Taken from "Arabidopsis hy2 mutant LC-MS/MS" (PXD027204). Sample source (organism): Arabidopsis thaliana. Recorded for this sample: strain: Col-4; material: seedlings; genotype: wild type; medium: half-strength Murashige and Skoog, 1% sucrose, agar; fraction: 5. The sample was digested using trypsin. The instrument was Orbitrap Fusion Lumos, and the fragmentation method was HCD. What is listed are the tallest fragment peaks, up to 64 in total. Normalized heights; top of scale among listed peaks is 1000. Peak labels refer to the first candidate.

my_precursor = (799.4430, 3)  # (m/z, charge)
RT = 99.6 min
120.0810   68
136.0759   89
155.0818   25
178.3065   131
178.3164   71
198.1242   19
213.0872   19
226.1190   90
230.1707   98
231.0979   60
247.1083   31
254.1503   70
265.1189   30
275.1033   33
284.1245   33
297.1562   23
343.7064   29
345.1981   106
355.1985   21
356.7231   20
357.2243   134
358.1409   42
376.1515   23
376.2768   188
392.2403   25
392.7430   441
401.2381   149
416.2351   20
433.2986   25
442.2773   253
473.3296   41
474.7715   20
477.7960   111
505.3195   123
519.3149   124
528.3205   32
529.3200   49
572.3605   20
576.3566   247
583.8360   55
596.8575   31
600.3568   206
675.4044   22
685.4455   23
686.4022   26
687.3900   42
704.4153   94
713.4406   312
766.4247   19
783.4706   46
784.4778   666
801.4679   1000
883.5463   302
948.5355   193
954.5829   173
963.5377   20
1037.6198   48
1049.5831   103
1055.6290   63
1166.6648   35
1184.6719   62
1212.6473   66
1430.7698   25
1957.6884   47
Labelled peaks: 376.2768 (y1) | 505.3195 (y2) | 576.3566 (y3) | 704.4153 (y4) | 801.4679 (y5) | 401.2381 (y5^2+) | 948.5355 (y6) | 474.7715 (y6^2+) | 1049.5831 (y7) | 1212.6473 (y8) | 345.1981 (b1) | 416.2351 (b2) | 529.3200 (b3) | 600.3568 (b4) | 713.4406 (b5) | 784.4778 (b6) | 883.5463 (b7) | 954.5829 (b8) | 1055.6290 (b9) | 1184.6719 (b10) | 686.4022 (y4-H2O) | 687.3900 (y4-NH3) | 343.7064 (y4-H2O^2+) | 1037.6198 (b9-H2O) | 1166.6648 (b10-H2O) | 1430.7698 (b12-H2O) | 572.3605 (a4) | 685.4455 (a5) | 198.1242 (int(PQ-CO)) | 213.0872 (int(TE-H2O)) | 226.1190 (int(PQ)) | 231.0979 (int(TE)) | 247.1083 (int(YT-H2O)) | 265.1189 (int(YT)) | 297.1562 (int(PQA)) | 120.0810 (immonium F) | 136.0759 (immonium Y) | 230.1707 (intact tag)
Suggested sequence: [+229.1629]-N[+0.9840]ALAIAVATEYTFPQAEK[+229.1629]
How sure: firm, 99%
Chemical formula: C104[13C]8H176N22[15N]2O33
Calculated monoisotopic mass: 2395.3041 Da
Precursor error: +1.3 ppm
Cleavages seen: 17 of 17
Neutral mass: 2395.307 Da
Residues whose order the peaks leave open: none